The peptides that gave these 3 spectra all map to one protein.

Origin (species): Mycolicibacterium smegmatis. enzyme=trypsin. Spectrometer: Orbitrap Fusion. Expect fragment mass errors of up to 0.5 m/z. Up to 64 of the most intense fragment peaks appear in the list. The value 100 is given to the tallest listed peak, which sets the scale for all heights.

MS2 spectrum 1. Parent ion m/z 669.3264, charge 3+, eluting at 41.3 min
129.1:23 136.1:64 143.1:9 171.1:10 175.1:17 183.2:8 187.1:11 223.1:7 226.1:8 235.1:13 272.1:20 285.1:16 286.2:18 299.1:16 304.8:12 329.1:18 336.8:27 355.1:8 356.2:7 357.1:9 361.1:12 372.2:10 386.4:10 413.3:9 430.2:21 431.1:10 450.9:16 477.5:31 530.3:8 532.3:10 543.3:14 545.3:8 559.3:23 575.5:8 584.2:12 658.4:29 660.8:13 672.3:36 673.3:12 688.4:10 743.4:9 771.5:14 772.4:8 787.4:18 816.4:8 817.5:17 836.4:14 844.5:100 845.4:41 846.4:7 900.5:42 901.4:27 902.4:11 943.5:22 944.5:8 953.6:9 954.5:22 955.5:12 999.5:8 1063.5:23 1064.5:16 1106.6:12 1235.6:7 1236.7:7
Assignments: y(8) at 844.5 | imm(Y) at 136.1 | b(8) at 900.5 | y(8) 13C at 845.4 | b(6) at 672.3 | y(6) at 658.4 | b(6)++ at 336.8 | b(8) 13C at 901.4 | b(9) at 1063.5 | a(1) at 129.1 | y(5) at 559.3 | y(9) at 943.5 | y(4) at 430.2 | y(2) at 272.1 | y(7) at 787.4 | y(3) at 329.1 | y(1) at 175.1 | b(3) at 299.1 | b(8)++ at 450.9 | b(9) 13C at 1064.5 | b(7) at 771.5 | b(5) at 543.3 | y(10) at 1106.6 | b(6) 13C at 673.3 | b(9)++ at 532.3 | b(7)++ at 386.4 | a(7) at 743.4 | y(9) 13C at 944.5 | b(7) 13C at 772.4 | y(11) at 1235.6 | y(11) 13C at 1236.7
Interpretation: RAAPM[Oxidation]EVEYVGEVETGPR - 99%

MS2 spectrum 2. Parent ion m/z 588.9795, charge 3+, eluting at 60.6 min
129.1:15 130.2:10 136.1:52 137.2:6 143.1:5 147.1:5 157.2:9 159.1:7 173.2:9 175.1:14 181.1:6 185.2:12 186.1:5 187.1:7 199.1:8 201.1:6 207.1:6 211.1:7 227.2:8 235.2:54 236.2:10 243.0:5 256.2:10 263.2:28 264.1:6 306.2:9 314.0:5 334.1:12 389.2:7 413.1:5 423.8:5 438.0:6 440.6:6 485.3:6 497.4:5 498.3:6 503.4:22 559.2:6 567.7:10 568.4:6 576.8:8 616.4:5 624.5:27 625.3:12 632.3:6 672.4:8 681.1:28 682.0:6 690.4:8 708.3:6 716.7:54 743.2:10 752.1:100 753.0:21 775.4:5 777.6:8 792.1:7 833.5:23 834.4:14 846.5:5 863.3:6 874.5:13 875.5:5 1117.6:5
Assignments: y(15)++ at 752.1 | y(14)++ at 716.7 | a(2) at 235.2 | imm(Y) at 136.1 | b(2) at 263.2 | y(13)++ at 681.1 | y(12)++ at 624.5 | y(16)++ at 833.5 | y(10)++ at 503.4 | y(1) at 175.1 | b(3) at 334.1 | y(11)++ at 567.7 | a(3) at 306.2 | y(1)-H2O at 157.2 | y(8) at 863.3 | y(7)-NH3 at 775.4 | y(11)-NH3 at 1117.6
Interpretation: VYAALLEAAASESASRR - 99%

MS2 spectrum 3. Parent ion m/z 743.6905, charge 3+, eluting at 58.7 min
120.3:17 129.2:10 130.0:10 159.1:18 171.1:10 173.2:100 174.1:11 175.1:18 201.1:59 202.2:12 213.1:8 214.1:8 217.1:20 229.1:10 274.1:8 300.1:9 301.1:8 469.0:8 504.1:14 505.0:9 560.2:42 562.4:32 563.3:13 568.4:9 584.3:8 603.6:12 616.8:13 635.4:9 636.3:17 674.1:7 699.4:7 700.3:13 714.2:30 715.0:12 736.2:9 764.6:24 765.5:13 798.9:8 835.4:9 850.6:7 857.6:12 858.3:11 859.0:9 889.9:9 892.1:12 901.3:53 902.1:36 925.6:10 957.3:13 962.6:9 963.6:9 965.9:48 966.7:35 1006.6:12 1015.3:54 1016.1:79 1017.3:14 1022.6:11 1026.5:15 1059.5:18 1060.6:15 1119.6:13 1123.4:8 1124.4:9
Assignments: a(2) at 173.2 | b(2) at 201.1 | y(17)++ at 1015.3 | y(15)++ at 901.3 | y(16)++ at 965.9 | y(12)++ at 714.2 | y(13)++ at 764.6 | y(1) at 175.1 | imm(W) at 159.1 | imm(F) at 120.3 | y(14)++ at 857.6 | y(8) at 1006.6 | y(15)-H2O++ at 892.1 | y(2)-NH3 at 229.1 | y(9)++ at 568.4 | b(3) at 300.1 | y(7) at 850.6
Interpretation: TVVESWTGFSERPTYENAR - 99%

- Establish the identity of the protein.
  ATP synthase gamma chain (atpG, A0R201).

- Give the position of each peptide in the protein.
  TVVESWTGFSERPTYENAR (133-151), RAAPMEVEYVGEVETGPR (202-219), VYAALLEAAASESASRR (244-260).

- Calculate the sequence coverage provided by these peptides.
  Sequence coverage: 54/307 residues, 18%.